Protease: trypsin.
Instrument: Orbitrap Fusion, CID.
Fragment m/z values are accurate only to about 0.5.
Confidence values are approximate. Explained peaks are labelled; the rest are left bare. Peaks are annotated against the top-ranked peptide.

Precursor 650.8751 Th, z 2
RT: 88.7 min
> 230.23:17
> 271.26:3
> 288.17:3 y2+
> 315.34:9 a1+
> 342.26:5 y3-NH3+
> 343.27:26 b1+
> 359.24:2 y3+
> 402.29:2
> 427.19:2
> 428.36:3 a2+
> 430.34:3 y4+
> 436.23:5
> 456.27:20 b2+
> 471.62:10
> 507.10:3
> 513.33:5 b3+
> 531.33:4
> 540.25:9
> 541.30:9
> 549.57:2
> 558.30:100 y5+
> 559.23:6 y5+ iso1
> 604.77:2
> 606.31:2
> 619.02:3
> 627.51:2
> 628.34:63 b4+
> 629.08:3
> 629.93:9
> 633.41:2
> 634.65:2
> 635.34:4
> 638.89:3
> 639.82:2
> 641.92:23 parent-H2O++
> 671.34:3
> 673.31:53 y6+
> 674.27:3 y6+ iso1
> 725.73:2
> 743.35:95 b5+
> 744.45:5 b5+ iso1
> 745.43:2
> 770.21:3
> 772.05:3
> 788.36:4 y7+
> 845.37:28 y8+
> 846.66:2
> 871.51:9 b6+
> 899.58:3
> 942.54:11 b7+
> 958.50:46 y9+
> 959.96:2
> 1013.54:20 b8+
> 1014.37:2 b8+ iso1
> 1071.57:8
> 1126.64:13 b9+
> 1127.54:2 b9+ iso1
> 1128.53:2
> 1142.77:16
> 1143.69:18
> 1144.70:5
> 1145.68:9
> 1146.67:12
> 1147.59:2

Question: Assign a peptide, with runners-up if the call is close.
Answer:
1) [+229.1629]-LLGDDQAALR, probability 99%